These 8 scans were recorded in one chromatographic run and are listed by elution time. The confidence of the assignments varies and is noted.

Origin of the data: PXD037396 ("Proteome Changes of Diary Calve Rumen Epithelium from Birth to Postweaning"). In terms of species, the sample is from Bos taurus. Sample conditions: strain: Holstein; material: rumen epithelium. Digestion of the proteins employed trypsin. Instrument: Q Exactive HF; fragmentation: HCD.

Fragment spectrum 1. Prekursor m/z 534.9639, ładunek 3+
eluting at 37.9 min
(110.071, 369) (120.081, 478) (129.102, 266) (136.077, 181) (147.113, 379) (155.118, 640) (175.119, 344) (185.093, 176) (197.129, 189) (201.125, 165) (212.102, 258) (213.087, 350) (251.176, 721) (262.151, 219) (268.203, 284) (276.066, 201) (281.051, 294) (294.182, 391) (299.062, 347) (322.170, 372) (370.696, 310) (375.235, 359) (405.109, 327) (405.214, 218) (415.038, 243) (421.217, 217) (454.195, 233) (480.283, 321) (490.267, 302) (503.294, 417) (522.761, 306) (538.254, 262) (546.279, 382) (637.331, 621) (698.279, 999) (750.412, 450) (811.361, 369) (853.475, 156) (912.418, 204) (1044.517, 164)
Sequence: VTHHAPPLLFDLSR, probability 0.99
Intensity explained: 34% | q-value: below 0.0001
Identified fragments:
(110.071, 369)[imm(H)] (120.081, 478)[imm(F)] (129.102, 266)[?] (136.077, 181)[?] (147.113, 379)[?] (155.118, 640)[?] (175.119, 344)[y(1)] (185.093, 176)[?] (197.129, 189)[?] (201.125, 165)[b(2)] (212.102, 258)[?] (213.087, 350)[?] (251.176, 721)[?] (262.151, 219)[y(2)] (268.203, 284)[?] (276.066, 201)[?] (281.051, 294)[?] (294.182, 391)[?] (299.062, 347)[?] (322.170, 372)[b(6)²⁺] (370.696, 310)[b(7)²⁺] (375.235, 359)[y(3)] (405.109, 327)[?] (405.214, 218)[?] (415.038, 243)[?] (421.217, 217)[?] (454.195, 233)[?] (480.283, 321)[?] (490.267, 302)[y(4)] (503.294, 417)[?] (522.761, 306)[?] (538.254, 262)[?] (546.279, 382)[b(5)] (637.331, 621)[y(5)] (698.279, 999)[?] (750.412, 450)[y(6)] (811.361, 369)[?] (853.475, 156)[b(8)] (912.418, 204)[?] (1044.517, 164)[?]

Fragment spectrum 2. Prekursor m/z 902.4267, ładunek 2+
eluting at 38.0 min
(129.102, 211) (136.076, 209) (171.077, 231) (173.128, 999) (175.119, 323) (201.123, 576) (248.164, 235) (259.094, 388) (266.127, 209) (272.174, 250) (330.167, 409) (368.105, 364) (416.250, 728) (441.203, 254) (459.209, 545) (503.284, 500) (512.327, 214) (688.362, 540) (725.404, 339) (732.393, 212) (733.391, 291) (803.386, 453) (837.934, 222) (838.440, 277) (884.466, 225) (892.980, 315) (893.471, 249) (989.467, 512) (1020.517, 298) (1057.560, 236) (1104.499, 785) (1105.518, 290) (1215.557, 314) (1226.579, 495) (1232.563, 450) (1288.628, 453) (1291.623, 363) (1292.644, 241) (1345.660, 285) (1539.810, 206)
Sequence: SIEELQDWDGQSPATK, probability 0.99
Intensity explained: 54% | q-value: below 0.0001
Identified fragments:
(129.102, 211)[y(1)-H2O] (136.076, 209)[?] (171.077, 231)[?] (173.128, 999)[a(2)] (175.119, 323)[?] (201.123, 576)[b(2)] (248.164, 235)[y(2)] (259.094, 388)[int(EE)] (266.127, 209)[?] (272.174, 250)[?] (330.167, 409)[b(3)] (368.105, 364)[?] (416.250, 728)[y(4)] (441.203, 254)[b(4)-H2O] (459.209, 545)[b(4)] (503.284, 500)[y(5)] (512.327, 214)[?] (688.362, 540)[y(7)] (725.404, 339)[?] (732.393, 212)[?] (733.391, 291)[?] (803.386, 453)[y(8)] (837.934, 222)[?] (838.440, 277)[?] (884.466, 225)[?] (892.980, 315)[?] (893.471, 249)[?] (989.467, 512)[y(9)] (1020.517, 298)[?] (1057.560, 236)[?] (1104.499, 785)[y(10)] (1105.518, 290)[?] (1215.557, 314)[?] (1226.579, 495)[?] (1232.563, 450)[y(11)] (1288.628, 453)[?] (1291.623, 363)[?] (1292.644, 241)[?] (1345.660, 285)[y(12)] (1539.810, 206)[?]

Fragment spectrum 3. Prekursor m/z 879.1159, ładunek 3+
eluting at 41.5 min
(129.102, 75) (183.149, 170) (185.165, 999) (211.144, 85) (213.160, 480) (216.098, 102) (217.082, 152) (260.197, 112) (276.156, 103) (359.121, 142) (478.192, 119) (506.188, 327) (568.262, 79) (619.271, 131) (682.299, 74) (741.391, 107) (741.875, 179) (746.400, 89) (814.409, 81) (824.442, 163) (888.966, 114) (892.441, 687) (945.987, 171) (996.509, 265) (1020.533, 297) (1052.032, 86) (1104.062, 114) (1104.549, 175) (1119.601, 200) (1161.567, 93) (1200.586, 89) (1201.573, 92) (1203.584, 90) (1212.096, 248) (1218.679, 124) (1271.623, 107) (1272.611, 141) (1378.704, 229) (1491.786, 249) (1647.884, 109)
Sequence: IVTDSQTNEGVLC(cam)VVKPLNYEEK, probability 0.99
Intensity explained: 76% | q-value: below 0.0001
Identified fragments:
(129.102, 75)[y(1)-H2O] (183.149, 170)[int(PL-CO)] (185.165, 999)[a(2)] (211.144, 85)[int(PL)] (213.160, 480)[b(2)] (216.098, 102)[int(SQ)] (217.082, 152)[int(TD)] (260.197, 112)[?] (276.156, 103)[y(2)] (359.121, 142)[?] (478.192, 119)[?] (506.188, 327)[?] (568.262, 79)[y(4)] (619.271, 131)[?] (682.299, 74)[y(5)] (741.391, 107)[?] (741.875, 179)[?] (746.400, 89)[y(12)²⁺] (814.409, 81)[?] (824.442, 163)[y(14)²⁺] (888.966, 114)[y(15)²⁺] (892.441, 687)[y(7)] (945.987, 171)[y(16)²⁺] (996.509, 265)[y(17)²⁺] (1020.533, 297)[y(8)] (1052.032, 86)[y(18)-NH3²⁺] (1104.062, 114)[y(19)²⁺] (1104.549, 175)[?] (1119.601, 200)[y(9)] (1161.567, 93)[y(20)²⁺] (1200.586, 89)[?] (1201.573, 92)[?] (1203.584, 90)[y(21)-NH3²⁺] (1212.096, 248)[y(21)²⁺] (1218.679, 124)[y(10)] (1271.623, 107)[?] (1272.611, 141)[?] (1378.704, 229)[y(11)] (1491.786, 249)[y(12)] (1647.884, 109)[y(14)]

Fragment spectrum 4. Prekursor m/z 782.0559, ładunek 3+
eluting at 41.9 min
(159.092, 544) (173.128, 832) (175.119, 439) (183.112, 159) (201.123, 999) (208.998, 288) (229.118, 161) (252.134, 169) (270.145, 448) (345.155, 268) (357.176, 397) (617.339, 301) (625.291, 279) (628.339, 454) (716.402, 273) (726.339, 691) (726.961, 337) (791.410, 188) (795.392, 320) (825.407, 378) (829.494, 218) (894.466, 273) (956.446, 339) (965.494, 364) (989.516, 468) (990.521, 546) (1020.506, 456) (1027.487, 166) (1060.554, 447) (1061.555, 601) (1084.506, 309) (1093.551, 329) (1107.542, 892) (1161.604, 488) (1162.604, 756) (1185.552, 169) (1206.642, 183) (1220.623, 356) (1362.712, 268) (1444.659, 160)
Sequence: SLVSGGATQVTGTTGAMVTSDTFR, probability 0.90
Intensity explained: 31% | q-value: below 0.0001
Identified fragments:
(159.092, 544)[?] (173.128, 832)[a(2)] (175.119, 439)[y(1)] (183.112, 159)[b(2)-H2O] (201.123, 999)[b(2)] (208.998, 288)[?] (229.118, 161)[?] (252.134, 169)[?] (270.145, 448)[?] (345.155, 268)[?] (357.176, 397)[?] (617.339, 301)[?] (625.291, 279)[y(5)] (628.339, 454)[?] (716.402, 273)[?] (726.339, 691)[y(6)] (726.961, 337)[?] (791.410, 188)[?] (795.392, 320)[?] (825.407, 378)[y(7)] (829.494, 218)[?] (894.466, 273)[?] (956.446, 339)[y(8)] (965.494, 364)[?] (989.516, 468)[?] (990.521, 546)[?] (1020.506, 456)[?] (1027.487, 166)[y(9)] (1060.554, 447)[?] (1061.555, 601)[?] (1084.506, 309)[y(10)] (1093.551, 329)[?] (1107.542, 892)[?] (1161.604, 488)[?] (1162.604, 756)[?] (1185.552, 169)[y(11)] (1206.642, 183)[?] (1220.623, 356)[?] (1362.712, 268)[?] (1444.659, 160)[y(14)]
Probable co-eluting peptide: VTSLTAC(cam)LVNQSLR [z=2] - 617.339 -> y(5), 716.402 -> y(6), 989.516 -> y(8), 1060.554 -> y(9), 1161.604 -> y(10)

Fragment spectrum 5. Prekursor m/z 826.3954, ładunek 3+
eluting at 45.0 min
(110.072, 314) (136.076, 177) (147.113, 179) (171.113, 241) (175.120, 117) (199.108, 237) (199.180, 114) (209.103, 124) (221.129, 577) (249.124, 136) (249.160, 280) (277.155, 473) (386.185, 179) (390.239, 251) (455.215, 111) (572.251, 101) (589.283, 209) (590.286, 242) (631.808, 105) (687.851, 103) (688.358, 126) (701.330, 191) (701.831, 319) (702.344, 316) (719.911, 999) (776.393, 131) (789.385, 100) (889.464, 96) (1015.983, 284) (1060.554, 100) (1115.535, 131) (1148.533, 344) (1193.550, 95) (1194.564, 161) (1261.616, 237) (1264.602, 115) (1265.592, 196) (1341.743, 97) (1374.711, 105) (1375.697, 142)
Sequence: TFPTPDGQGHTSYAQLLEQC(cam)VK, probability 0.60; else anything else, probability 0.40
Identified fragments:
(110.072, 314)[imm(H)] (136.076, 177)[imm(Y)] (147.113, 179)[y(1)] (171.113, 241)[?] (175.120, 117)[?] (199.108, 237)[?] (199.180, 114)[?] (209.103, 124)[?] (221.129, 577)[a(2)] (249.124, 136)[b(2)] (249.160, 280)[?] (277.155, 473)[?] (386.185, 179)[?] (390.239, 251)[?] (455.215, 111)[?] (572.251, 101)[?] (589.283, 209)[?] (590.286, 242)[?] (631.808, 105)[?] (687.851, 103)[?] (688.358, 126)[?] (701.330, 191)[?] (701.831, 319)[?] (702.344, 316)[?] (719.911, 999)[?] (776.393, 131)[y(6)] (789.385, 100)[?] (889.464, 96)[y(7)] (1015.983, 284)[y(18)²⁺] (1060.554, 100)[?] (1115.535, 131)[?] (1148.533, 344)[?] (1193.550, 95)[?] (1194.564, 161)[?] (1261.616, 237)[?] (1264.602, 115)[?] (1265.592, 196)[?] (1341.743, 97)[?] (1374.711, 105)[?] (1375.697, 142)[?]

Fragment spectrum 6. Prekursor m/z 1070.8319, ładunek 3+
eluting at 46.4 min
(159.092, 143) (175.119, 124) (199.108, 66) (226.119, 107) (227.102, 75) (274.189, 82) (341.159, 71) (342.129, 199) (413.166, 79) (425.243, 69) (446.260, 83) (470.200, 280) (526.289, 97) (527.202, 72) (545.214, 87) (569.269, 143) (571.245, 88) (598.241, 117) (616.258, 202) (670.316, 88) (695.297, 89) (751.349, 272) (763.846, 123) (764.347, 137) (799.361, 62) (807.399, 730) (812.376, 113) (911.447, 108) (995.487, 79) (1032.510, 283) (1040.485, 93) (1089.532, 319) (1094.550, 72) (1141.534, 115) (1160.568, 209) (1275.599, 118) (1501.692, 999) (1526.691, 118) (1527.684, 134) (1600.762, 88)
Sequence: AAEGSEAPVVETPGWEVPEDAGPQPGSYEVR, probability 0.99
Intensity explained: 83% | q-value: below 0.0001
Identified fragments:
(159.092, 143)[imm(W)] (175.119, 124)[y(1)] (199.108, 66)[int(TP)] (226.119, 107)[int(PQ)] (227.102, 75)[int(PE)] (274.189, 82)[y(2)] (341.159, 71)[int(PGW)] (342.129, 199)[int(PED)] (413.166, 79)[int(PEDA)] (425.243, 69)[int(PVVE)] (446.260, 83)[?] (470.200, 280)[int(PGWE)] (526.289, 97)[int(PVVET)] (527.202, 72)[?] (545.214, 87)[?] (569.269, 143)[int(PGWEV)] (571.245, 88)[?] (598.241, 117)[b(7)-H2O] (616.258, 202)[b(7)] (670.316, 88)[?] (695.297, 89)[b(8)-H2O] (751.349, 272)[y(14)²⁺] (763.846, 123)[?] (764.347, 137)[?] (799.361, 62)[?] (807.399, 730)[y(7)] (812.376, 113)[b(9)] (911.447, 108)[b(10)] (995.487, 79)[?] (1032.510, 283)[y(9)] (1040.485, 93)[b(11)] (1089.532, 319)[y(10)] (1094.550, 72)[?] (1141.534, 115)[b(12)] (1160.568, 209)[y(11)] (1275.599, 118)[y(12)] (1501.692, 999)[y(14)] (1526.691, 118)[?] (1527.684, 134)[?] (1600.762, 88)[y(15)]

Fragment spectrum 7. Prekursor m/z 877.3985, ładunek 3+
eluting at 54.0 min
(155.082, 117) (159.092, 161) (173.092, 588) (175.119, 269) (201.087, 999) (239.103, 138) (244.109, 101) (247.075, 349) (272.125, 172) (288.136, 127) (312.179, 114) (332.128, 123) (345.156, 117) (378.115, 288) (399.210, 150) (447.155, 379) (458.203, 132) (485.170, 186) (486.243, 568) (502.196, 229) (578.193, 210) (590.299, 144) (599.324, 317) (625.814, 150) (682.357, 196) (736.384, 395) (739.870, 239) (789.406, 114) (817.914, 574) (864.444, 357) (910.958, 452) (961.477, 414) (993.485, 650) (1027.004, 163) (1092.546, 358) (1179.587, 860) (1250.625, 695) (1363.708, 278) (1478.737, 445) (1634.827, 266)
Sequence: AEMDMMTWGVDLASVEQHISSHR, probability 0.99
Intensity explained: 95% | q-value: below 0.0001
Identified fragments:
(155.082, 117)[?] (159.092, 161)[imm(W)] (173.092, 588)[a(2)] (175.119, 269)[y(1)] (201.087, 999)[b(2)] (239.103, 138)[?] (244.109, 101)[int(WG)] (247.075, 349)[int(MD)] (272.125, 172)[int(GVD)] (288.136, 127)[int(TW)] (312.179, 114)[y(2)] (332.128, 123)[b(3)] (345.156, 117)[int(TWG)] (378.115, 288)[int(MDM)] (399.210, 150)[y(3)] (447.155, 379)[b(4)] (458.203, 132)[int(WGVD)] (485.170, 186)[?] (486.243, 568)[y(4)] (502.196, 229)[?] (578.193, 210)[b(5)] (590.299, 144)[y(10)²⁺] (599.324, 317)[y(5)] (625.814, 150)[y(11)²⁺] (682.357, 196)[y(12)²⁺] (736.384, 395)[y(6)] (739.870, 239)[y(13)²⁺] (789.406, 114)[y(14)²⁺] (817.914, 574)[y(15)²⁺] (864.444, 357)[y(7)] (910.958, 452)[y(16)²⁺] (961.477, 414)[y(17)²⁺] (993.485, 650)[y(8)] (1027.004, 163)[y(18)²⁺] (1092.546, 358)[y(9)] (1179.587, 860)[y(10)] (1250.625, 695)[y(11)] (1363.708, 278)[y(12)] (1478.737, 445)[y(13)] (1634.827, 266)[y(15)]

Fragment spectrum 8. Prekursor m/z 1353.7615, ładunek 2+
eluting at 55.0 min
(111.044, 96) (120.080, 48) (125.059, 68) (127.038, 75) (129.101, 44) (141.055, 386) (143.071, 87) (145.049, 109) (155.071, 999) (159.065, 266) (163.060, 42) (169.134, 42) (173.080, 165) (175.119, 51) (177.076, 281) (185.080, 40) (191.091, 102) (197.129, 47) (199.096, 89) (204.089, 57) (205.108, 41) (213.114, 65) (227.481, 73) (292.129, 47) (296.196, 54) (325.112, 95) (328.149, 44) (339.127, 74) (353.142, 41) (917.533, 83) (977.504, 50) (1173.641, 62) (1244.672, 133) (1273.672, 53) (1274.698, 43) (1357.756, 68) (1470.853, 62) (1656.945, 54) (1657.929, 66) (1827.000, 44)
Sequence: GIPVVIDADGLWLIAQQPALIQGYR, probability 0.90
Intensity explained: 13% | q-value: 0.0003
Identified fragments:
(111.044, 96)[?] (120.080, 48)[?] (125.059, 68)[?] (127.038, 75)[?] (129.101, 44)[?] (141.055, 386)[?] (143.071, 87)[?] (145.049, 109)[?] (155.071, 999)[?] (159.065, 266)[?] (163.060, 42)[?] (169.134, 42)[?] (173.080, 165)[?] (175.119, 51)[y(1)] (177.076, 281)[?] (185.080, 40)[?] (191.091, 102)[?] (197.129, 47)[?] (199.096, 89)[?] (204.089, 57)[?] (205.108, 41)[?] (213.114, 65)[?] (227.481, 73)[?] (292.129, 47)[?] (296.196, 54)[?] (325.112, 95)[?] (328.149, 44)[?] (339.127, 74)[?] (353.142, 41)[?] (917.533, 83)[y(8)] (977.504, 50)[?] (1173.641, 62)[y(10)] (1244.672, 133)[y(11)] (1273.672, 53)[?] (1274.698, 43)[?] (1357.756, 68)[y(12)] (1470.853, 62)[y(13)] (1656.945, 54)[y(14)] (1657.929, 66)[?] (1827.000, 44)[y(16)]